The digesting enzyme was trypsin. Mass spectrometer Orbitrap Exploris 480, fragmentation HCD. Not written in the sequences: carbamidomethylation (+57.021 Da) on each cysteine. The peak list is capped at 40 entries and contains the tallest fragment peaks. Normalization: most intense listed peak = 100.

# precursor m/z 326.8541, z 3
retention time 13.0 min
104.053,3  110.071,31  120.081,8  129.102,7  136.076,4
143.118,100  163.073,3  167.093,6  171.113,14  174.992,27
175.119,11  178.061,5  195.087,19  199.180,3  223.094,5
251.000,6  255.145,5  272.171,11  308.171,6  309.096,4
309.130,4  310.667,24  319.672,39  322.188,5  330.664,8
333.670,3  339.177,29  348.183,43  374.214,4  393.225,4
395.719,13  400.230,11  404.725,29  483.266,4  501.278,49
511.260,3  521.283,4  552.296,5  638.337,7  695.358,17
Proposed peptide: GLIGHTQPR
P(correct): 99%
Modifications: none
Elemental formula: C42H71N15O12
Precursor error: -0.2 ppm
Cleavages seen: 7 of 8
Order not shown by the fragments: G1-L2
Assignments:
104.053,3 [?]  110.071,31 [Imm-H]  120.081,8 [?]  129.102,7 [?]  136.076,4 [?]
143.118,100 [a2]  163.073,3 [?]  167.093,6 [internal GH-CO]  171.113,14 [b2]  174.992,27 [?]
175.119,11 [y1]  178.061,5 [?]  195.087,19 [internal GH]  199.180,3 [?]  223.094,5 [?]
251.000,6 [?]  255.145,5 [y2-NH3]  272.171,11 [y2]  308.171,6 [internal IGH]  309.096,4 [?]
309.130,4 [?]  310.667,24 [y5-H2O++]  319.672,39 [y5++]  322.188,5 [?]  330.664,8 [?]
333.670,3 [?]  339.177,29 [y6-H2O++]  348.183,43 [y6++]  374.214,4 [?]  393.225,4 [?]
395.719,13 [y7-H2O++]  400.230,11 [y3]  404.725,29 [y7++]  483.266,4 [y4-H2O]  501.278,49 [y4]
511.260,3 [?]  521.283,4 [?]  552.296,5 [?]  638.337,7 [y5]  695.358,17 [y6]